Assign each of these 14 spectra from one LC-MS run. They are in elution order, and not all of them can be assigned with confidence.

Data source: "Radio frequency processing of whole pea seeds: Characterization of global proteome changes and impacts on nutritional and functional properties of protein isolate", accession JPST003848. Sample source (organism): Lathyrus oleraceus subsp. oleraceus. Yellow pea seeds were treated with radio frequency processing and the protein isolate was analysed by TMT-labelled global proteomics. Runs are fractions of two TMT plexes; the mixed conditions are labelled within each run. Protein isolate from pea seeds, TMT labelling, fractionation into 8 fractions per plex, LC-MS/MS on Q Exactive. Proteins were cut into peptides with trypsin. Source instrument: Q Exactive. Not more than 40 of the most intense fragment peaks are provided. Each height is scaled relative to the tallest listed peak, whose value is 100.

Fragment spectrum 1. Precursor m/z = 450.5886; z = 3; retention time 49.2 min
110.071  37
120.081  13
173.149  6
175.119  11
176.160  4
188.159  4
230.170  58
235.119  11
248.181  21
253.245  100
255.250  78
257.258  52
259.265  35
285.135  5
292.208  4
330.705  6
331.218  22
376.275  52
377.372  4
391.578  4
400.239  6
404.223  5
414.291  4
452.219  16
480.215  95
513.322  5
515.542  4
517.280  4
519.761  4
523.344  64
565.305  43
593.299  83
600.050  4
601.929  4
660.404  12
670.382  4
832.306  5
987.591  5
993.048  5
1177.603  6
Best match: [+229.1629]-TC[+45.9877]LPHFK[+229.1629]
Certainty: 90%
Observed mass: 1348.744 Da
Fragment ions:
- 110.07: H immonium
- 120.08: F immonium
- 230.17: tag ion
- 235.12: int PH
- 285.14: int HF
- 330.71: y3++
- 331.22: b1
- 376.28: y1
- 452.22: a2
- 480.22: b2
- 523.34: y2
- 565.31: a3
- 593.30: b3
- 660.40: y3

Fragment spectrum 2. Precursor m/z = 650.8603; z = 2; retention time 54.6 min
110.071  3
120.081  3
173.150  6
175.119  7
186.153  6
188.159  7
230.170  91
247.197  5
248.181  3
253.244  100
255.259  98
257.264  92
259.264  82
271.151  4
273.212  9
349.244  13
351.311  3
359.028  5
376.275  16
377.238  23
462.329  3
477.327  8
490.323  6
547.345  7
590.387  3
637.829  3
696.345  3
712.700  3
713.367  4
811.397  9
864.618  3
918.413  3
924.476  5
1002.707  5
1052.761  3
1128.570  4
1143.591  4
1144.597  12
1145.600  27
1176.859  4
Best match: [+229.1629]-FLGC[+45.9877]QTK[+229.1629]
Certainty: 90%
Observed mass: 1299.706 Da
Fragment ions:
- 120.08: F immonium
- 230.17: tag ion
- 349.24: a1
- 376.28: y1
- 377.24: b1
- 462.33: a2
- 477.33: y2
- 490.32: b2
- 547.35: b3
- 696.35: b4
- 811.40: y5
- 924.48: y6

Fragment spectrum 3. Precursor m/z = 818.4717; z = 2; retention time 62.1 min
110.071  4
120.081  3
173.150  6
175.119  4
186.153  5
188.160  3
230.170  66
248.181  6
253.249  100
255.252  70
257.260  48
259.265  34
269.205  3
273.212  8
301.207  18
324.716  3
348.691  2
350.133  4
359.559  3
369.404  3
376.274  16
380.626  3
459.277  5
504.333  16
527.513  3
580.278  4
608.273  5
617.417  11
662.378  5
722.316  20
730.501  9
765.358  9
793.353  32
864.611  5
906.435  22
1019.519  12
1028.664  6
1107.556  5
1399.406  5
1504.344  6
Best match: [+229.1629]-ATGC[+45.9877]NALLIQK[+229.1629]
Certainty: 90%
Observed mass: 1634.929 Da
Fragment ions:
- 230.17: tag ion
- 273.21: a1
- 301.21: b1
- 376.27: y1
- 459.28: b3
- 504.33: y2
- 580.28: a4
- 608.27: b4
- 617.42: y3
- 722.32: b5
- 730.50: y4
- 765.36: a6
- 793.35: b6
- 906.44: b7
- 1019.52: b8
- 1028.66: y7

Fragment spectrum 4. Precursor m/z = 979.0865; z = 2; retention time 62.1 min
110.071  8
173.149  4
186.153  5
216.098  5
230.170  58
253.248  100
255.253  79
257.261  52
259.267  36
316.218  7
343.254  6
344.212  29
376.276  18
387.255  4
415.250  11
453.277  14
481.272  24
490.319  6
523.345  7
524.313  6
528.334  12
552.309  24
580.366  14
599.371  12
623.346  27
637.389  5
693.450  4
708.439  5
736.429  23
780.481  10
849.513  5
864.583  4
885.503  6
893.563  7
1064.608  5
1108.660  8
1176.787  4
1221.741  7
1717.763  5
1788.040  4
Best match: (tmt)-NHAALISQLSLGFK(tmt)
Certainty: 99%
Chemical formula: C84[13C]8H151N21[15N]2O23; Mass error: +1.1 ppm; Bonds covered: 12 of 13; Observed mass: 1956.158 Da
Fragment ions:
- 110.07: H immonium
- 230.17: tag ion
- 316.22: a1
- 344.21: b1
- 376.28: y1
- 453.28: a2
- 481.27: b2
- 523.35: y2
- 524.31: a3
- 552.31: b3
- 580.37: y3
- 623.35: b4
- 693.45: y4
- 708.44: a5
- 736.43: b5
- 780.48: y5
- 849.51: b6
- 893.56: y6
- 1064.61: b8
- 1108.66: y8
- 1221.74: y9

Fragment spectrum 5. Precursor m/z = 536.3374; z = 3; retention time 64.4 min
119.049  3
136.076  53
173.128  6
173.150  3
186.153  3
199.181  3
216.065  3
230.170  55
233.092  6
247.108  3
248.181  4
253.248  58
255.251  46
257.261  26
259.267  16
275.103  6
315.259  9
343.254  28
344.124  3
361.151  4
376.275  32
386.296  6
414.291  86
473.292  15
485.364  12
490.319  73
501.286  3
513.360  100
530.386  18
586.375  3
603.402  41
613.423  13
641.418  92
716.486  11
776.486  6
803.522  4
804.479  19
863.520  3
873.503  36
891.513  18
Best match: (tmt)-LAVQYSLLNK(tmt)
Certainty: 99%
Chemical formula: C69[13C]8H129N15[15N]2O19; Mass error: +2.7 ppm; Bonds covered: 9 of 9; Observed mass: 1605.990 Da
Fragment ions:
- 136.08: Y immonium
- 230.17: tag ion
- 315.26: a1
- 343.25: b1
- 376.28: y1
- 386.30: a2
- 414.29: b2
- 473.29: y2-NH3
- 485.36: a3
- 490.32: y2
- 513.36: b3
- 586.38: y3-NH3
- 603.40: y3
- 613.42: a4
- 641.42: b4
- 716.49: y4
- 776.49: a5
- 803.52: y5
- 804.48: b5
- 863.52: a6
- 873.50: b6-H2O
- 891.51: b6

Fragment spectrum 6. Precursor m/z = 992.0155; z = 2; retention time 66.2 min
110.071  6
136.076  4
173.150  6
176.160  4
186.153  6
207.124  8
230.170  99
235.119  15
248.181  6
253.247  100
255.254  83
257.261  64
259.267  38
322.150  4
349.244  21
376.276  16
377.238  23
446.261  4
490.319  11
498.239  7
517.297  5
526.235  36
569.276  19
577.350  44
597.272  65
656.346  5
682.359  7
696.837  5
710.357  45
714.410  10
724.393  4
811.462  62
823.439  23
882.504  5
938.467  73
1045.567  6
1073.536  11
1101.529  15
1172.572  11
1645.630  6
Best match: [+229.1629]-FC[+45.9877]ALIDYAPHSNK[+229.1629]
Certainty: 90%
Observed mass: 1982.016 Da
Fragment ions:
- 110.07: H immonium
- 136.08: Y immonium
- 207.12: int PH-CO
- 230.17: tag ion
- 235.12: int PH
- 322.15: int PHS
- 349.24: a1
- 376.28: y1
- 377.24: b1
- 490.32: y2
- 498.24: a2
- 526.24: b2
- 569.28: a3
- 577.35: y3
- 597.27: b3
- 682.36: a4
- 710.36: b4
- 714.41: y4
- 811.46: y5
- 823.44: b5
- 882.50: y6
- 938.47: b6
- 1045.57: y7
- 1073.54: a7
- 1101.53: b7
- 1172.57: b8

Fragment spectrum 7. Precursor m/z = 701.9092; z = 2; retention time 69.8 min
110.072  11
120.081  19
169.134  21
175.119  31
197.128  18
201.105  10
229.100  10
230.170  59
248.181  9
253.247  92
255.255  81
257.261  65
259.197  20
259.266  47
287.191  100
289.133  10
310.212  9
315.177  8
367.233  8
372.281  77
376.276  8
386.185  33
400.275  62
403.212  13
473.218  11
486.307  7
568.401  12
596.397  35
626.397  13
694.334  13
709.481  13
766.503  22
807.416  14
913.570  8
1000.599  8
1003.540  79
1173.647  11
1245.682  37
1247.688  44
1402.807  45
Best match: (tmt)-GIPVLGFSPMR
Certainty: 99%
Chemical formula: C62[13C]4H108N15[15N]O15S; Mass error: +2.4 ppm; Bonds covered: 8 of 10; Observed mass: 1401.804 Da
Fragment ions:
- 120.08: F immonium
- 169.13: int PV-CO
- 175.12: y1
- 197.13: int PV
- 201.11: int PM-CO
- 229.10: int PM
- 230.17: tag ion
- 259.20: a1
- 287.19: b1
- 289.13: y2-NH3
- 310.21: int IPV
- 367.23: int PVLG
- 372.28: a2
- 386.19: y3-NH3
- 400.28: b2
- 403.21: y3
- 473.22: y4-NH3
- 568.40: a4
- 596.40: b4
- 694.33: y6
- 709.48: b5
- 766.50: b6
- 807.42: y7
- 913.57: b7
- 1000.60: b8
- 1003.54: y9
- 1402.81: p

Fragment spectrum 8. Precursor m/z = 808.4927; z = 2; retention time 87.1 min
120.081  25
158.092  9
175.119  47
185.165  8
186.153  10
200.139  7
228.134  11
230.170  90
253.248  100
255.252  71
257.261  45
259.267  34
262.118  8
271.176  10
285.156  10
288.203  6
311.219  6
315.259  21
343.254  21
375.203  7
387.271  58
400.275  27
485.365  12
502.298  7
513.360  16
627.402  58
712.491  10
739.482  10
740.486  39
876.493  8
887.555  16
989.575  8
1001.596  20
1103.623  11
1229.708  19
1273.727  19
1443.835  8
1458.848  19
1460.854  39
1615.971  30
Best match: (tmt)-LGLNLFNIDVIR
Certainty: 99%
Chemical formula: C72[13C]4H127N18[15N]O19; Mass error: +3.0 ppm; Bonds covered: 11 of 11; Observed mass: 1614.971 Da
Fragment ions:
- 120.08: F immonium
- 158.09: y1-NH3
- 175.12: y1
- 200.14: int LN-CO
- 228.13: int LN
- 230.17: tag ion
- 262.12: int FN
- 271.18: y2-NH3
- 285.16: int GLN
- 288.20: y2
- 315.26: a1
- 343.25: b1
- 375.20: int NLF
- 387.27: y3
- 400.28: b2
- 485.37: a3
- 502.30: y4
- 513.36: b3
- 627.40: b4
- 712.49: a5
- 740.49: b5
- 876.49: y7
- 887.56: b6
- 989.58: y8
- 1001.60: b7
- 1103.62: y9
- 1229.71: b9
- 1273.73: y11
- 1615.97: p

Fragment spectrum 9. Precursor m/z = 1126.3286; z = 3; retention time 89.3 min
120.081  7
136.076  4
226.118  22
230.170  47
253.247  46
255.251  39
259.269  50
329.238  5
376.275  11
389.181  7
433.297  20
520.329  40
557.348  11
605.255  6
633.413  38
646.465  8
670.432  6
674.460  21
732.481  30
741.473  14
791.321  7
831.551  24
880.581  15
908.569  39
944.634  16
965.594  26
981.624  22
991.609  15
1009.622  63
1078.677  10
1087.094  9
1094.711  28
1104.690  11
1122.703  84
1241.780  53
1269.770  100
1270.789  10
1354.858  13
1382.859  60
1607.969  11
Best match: (tmt)-SK(tmt)PHTLFLPQYTDADFILVVLSGK(tmt)
Certainty: 50%
Runners-up: (tmt)-SK(tmt)PHTIFLPQYTDADFILVVLSGK(tmt) 50%
Observed mass: 3375.964 Da
Fragment ions (first sequence):
- 120.08: F immonium
- 136.08: Y immonium
- 226.12: int PQ
- 230.17: tag ion
- 376.28: y1
- 389.18: int PQY
- 433.30: y2
- 520.33: y3
- 605.26: int PQYTD
- 633.41: y4
- 646.47: a2
- 674.46: b2
- 732.48: y5
- 831.55: y6
- 880.58: a4
- 908.57: b4
- 944.63: y7
- 981.62: a5
- 991.61: b5-H2O
- 1009.62: b5
- 1087.09: b15++
- 1094.71: a6
- 1104.69: b6-H2O
- 1122.70: b6
- 1241.78: a7
- 1269.77: b7
- 1354.86: a8
- 1382.86: b8
- 1607.97: b10

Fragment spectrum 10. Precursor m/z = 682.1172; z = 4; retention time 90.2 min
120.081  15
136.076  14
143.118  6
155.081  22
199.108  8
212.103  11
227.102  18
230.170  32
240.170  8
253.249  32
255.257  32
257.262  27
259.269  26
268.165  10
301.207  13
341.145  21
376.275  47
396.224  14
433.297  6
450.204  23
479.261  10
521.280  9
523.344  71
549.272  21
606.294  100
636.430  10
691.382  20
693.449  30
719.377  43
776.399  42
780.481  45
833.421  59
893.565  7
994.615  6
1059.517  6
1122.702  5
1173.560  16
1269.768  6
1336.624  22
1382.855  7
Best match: [+229.1629]-AC[+45.9877]VGIGGPENYPGIQTLSGLFK[+229.1629]
Certainty: 90%
Observed mass: 2724.440 Da
Fragment ions:
- 120.08: F immonium
- 136.08: Y immonium
- 155.08: int GP
- 199.11: int PE-CO
- 212.10: int GGP
- 227.10: int PE
- 230.17: tag ion
- 268.17: int PGI
- 301.21: b1
- 341.15: int PEN
- 376.28: y1
- 396.22: int PGIQ
- 450.20: b2
- 521.28: a3
- 523.34: y2
- 549.27: b3
- 606.29: b4
- 636.43: y3
- 691.38: a5
- 693.45: y4
- 719.38: b5
- 776.40: b6
- 780.48: y5
- 833.42: b7
- 893.57: y6
- 994.62: y7
- 1059.52: b9
- 1173.56: b10
- 1336.62: b11

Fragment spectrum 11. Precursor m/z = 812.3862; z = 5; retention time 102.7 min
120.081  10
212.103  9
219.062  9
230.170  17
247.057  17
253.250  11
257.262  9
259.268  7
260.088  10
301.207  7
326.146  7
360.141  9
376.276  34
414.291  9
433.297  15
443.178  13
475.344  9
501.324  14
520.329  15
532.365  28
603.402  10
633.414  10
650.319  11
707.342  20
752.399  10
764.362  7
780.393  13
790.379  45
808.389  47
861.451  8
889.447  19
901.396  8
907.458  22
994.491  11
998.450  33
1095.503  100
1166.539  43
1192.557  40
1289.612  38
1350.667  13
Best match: [+229.1629]-ALSC[+45.9877]GTVSADLAPC[+45.9877]VTYLQAPNNASPPPPC[+45.9877]C[+45.9877]AGVK[+229.1629]
Certainty: 90%
Observed mass: 4056.895 Da
Fragment ions:
- 212.10: int PN
- 219.06: int PC[+45.9877]-CO
- 230.17: tag ion
- 247.06: int PC[+45.9877]
- 301.21: b1
- 326.15: int PNN
- 376.28: y1
- 414.29: b2
- 475.34: y2
- 501.32: b3
- 532.37: y3
- 603.40: y4
- 650.32: b4
- 707.34: b5
- 752.40: y5
- 780.39: a6
- 790.38: b6-H2O
- 808.39: b6
- 889.45: b7-H2O
- 901.40: y6
- 907.46: b7
- 994.49: b8
- 998.45: y7
- 1095.50: y8
- 1166.54: y20-NH3++
- 1192.56: y9
- 1289.61: y10

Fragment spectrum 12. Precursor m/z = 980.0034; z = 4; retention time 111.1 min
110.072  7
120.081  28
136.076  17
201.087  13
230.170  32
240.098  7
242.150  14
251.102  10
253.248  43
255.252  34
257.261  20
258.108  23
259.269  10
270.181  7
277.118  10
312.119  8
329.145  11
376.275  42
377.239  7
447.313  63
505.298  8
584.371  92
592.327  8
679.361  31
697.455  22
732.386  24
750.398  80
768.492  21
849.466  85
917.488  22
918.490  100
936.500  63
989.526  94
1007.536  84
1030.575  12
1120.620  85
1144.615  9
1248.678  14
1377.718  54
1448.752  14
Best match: [+229.1629]-FQSSAVSALQEAAESYLVGLFEDTNLC[+45.9877]AIHAK[+229.1629]
Certainty: 90%
Observed mass: 3915.984 Da
Fragment ions:
- 110.07: H immonium
- 120.08: F immonium
- 136.08: Y immonium
- 201.09: int EA
- 230.17: tag ion
- 240.10: int QE-H2O
- 242.15: int LQ
- 251.10: int SY
- 258.11: int QE
- 270.18: int LVG
- 277.12: int FE
- 329.15: int QEA
- 376.28: y1
- 377.24: b1
- 447.31: y2
- 505.30: b2
- 584.37: y3
- 592.33: b3
- 679.36: b4
- 697.46: y4
- 732.39: b5-H2O
- 750.40: b5
- 768.49: y5
- 849.47: b6
- 917.49: y6
- 918.49: b7-H2O
- 936.50: b7
- 989.53: b8-H2O
- 1007.54: b8
- 1030.58: y7
- 1120.62: b9
- 1144.62: y8
- 1248.68: b10
- 1377.72: b11
- 1448.75: b12

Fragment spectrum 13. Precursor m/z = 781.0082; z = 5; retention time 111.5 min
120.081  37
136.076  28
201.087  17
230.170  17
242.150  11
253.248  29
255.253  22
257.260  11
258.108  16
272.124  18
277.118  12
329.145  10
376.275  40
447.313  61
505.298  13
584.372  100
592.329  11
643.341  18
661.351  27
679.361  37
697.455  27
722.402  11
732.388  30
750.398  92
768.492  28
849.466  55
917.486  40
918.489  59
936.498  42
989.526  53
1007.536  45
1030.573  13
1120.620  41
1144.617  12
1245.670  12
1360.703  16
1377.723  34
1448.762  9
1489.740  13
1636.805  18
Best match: [+229.1629]-FQSSAVSALQEAAEAYLVGLFEDTNLC[+45.9877]AIHAK[+229.1629]
Certainty: 90%
Observed mass: 3900.005 Da
Fragment ions:
- 120.08: F immonium
- 136.08: Y immonium
- 201.09: int EA
- 230.17: tag ion
- 242.15: int LQ
- 258.11: int QE
- 272.12: int EAA
- 277.12: int FE
- 329.15: int QEA
- 376.28: y1
- 447.31: y2
- 505.30: b2
- 584.37: y3
- 592.33: b3
- 661.35: b4-H2O
- 679.36: b4
- 697.46: y4
- 722.40: a5
- 732.39: b5-H2O
- 750.40: b5
- 768.49: y5
- 849.47: b6
- 917.49: y6
- 918.49: b7-H2O
- 936.50: b7
- 989.53: b8-H2O
- 1007.54: b8
- 1030.57: y7
- 1120.62: b9
- 1144.62: y8
- 1245.67: y9
- 1360.70: y10
- 1377.72: b11
- 1448.76: b12
- 1489.74: y11
- 1636.81: y12

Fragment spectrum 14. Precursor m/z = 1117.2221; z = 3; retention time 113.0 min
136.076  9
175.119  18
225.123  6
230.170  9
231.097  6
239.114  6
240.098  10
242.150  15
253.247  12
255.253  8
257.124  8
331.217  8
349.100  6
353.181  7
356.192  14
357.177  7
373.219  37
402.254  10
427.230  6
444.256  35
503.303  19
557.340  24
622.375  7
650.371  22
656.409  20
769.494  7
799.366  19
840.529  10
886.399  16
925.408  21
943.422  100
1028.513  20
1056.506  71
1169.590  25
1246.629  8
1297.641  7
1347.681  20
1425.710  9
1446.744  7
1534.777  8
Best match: [+229.1629]-TATFC[+45.9877]SGILQQLDYSVTEC[+45.9877]QALVLAPTR
Certainty: 90%
Observed mass: 3348.644 Da
Fragment ions:
- 136.08: Y immonium
- 175.12: y1
- 230.17: tag ion
- 231.10: int TE
- 242.15: int LQ
- 257.12: int QQ
- 331.22: b1
- 349.10: int C[+45.9877]QA
- 356.19: y3-NH3
- 357.18: int QLD
- 373.22: y3
- 402.25: b2
- 427.23: y4-NH3
- 444.26: y4
- 503.30: b3
- 557.34: y5
- 622.38: a4
- 650.37: b4
- 656.41: y6
- 769.49: y7
- 799.37: b5
- 840.53: y8
- 886.40: b6
- 925.41: b7-H2O
- 943.42: b7
- 1028.51: a8
- 1056.51: b8
- 1169.59: b9
- 1246.63: y11
- 1297.64: b10
- 1347.68: y12
- 1425.71: b11
- 1446.74: y13